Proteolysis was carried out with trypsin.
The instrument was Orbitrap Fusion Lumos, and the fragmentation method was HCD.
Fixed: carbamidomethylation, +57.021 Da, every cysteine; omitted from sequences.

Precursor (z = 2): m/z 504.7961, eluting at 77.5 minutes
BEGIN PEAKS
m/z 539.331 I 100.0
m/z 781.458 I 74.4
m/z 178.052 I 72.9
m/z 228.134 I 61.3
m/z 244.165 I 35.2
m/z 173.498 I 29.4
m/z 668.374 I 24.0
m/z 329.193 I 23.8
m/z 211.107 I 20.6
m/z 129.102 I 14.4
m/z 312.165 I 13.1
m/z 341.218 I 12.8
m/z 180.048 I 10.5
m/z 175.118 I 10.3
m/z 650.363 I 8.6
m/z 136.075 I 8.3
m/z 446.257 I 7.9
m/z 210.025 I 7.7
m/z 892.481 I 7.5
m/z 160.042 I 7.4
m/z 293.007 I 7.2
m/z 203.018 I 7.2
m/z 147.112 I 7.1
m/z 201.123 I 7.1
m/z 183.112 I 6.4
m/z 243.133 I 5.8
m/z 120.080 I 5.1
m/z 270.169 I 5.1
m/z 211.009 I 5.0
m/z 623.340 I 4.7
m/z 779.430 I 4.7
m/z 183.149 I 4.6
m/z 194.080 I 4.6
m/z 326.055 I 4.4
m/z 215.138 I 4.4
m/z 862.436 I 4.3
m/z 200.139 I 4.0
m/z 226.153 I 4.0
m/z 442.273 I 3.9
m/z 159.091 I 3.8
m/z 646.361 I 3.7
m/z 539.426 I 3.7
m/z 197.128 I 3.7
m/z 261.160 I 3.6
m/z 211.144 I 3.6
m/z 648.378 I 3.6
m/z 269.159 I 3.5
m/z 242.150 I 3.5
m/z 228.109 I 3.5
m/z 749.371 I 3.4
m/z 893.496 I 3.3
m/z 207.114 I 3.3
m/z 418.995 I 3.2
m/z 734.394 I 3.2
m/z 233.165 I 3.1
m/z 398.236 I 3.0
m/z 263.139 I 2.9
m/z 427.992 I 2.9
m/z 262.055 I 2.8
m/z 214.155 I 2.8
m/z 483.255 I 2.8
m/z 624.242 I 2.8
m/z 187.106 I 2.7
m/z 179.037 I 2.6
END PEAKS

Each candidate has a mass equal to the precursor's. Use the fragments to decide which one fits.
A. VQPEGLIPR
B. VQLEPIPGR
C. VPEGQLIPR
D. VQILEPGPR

(B)

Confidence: 0.99
Peak annotations:
- 175.118: y1
- 329.193: y3
- 442.273: y4
- 539.331: y5
- 270.169: y5 2+
- 668.374: y6
- 781.458: y7
- 228.134: b2
- 341.218: b3
- 312.165: y3-NH3
- 650.363: y6-H2O
- 892.481: y8-NH3
- 446.257: y8-H2O 2+
- 211.107: b2-NH3
- 200.139: a2
- 183.149: internal PI-CO
- 211.144: internal PI
- 214.155: internal QL-CO
- 215.138: internal LE-CO
- 242.150: internal QL
- 243.133: internal LE